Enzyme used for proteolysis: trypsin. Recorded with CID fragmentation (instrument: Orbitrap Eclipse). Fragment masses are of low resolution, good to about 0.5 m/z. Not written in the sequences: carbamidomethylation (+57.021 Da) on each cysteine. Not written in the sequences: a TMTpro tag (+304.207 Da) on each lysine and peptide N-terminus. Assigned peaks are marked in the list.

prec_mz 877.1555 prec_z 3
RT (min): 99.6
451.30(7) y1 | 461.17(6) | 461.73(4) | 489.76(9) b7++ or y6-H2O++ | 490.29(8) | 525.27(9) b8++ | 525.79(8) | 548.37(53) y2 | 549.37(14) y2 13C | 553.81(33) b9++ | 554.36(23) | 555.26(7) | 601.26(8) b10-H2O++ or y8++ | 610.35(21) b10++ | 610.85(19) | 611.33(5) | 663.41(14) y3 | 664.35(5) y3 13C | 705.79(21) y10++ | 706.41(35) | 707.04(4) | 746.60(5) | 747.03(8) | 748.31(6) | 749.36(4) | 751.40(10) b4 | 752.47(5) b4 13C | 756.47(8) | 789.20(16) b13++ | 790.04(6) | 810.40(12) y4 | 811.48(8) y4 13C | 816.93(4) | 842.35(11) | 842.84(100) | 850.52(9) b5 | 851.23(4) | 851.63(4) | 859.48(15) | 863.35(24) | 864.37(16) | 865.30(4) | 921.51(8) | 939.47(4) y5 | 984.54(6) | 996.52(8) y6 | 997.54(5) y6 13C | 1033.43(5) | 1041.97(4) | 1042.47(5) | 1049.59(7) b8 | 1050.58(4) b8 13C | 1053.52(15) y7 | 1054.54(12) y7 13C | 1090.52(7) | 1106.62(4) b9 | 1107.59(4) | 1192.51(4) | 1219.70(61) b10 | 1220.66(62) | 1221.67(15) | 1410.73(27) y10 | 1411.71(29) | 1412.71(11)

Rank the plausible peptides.
#1 SYPVVAGAGIPLFGGEFDPK	near certain, 99%

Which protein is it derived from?
Dihydrofolate reductase (KY5_1569, A0A291Q527), residues 157 to 176.

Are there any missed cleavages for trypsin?
Zero.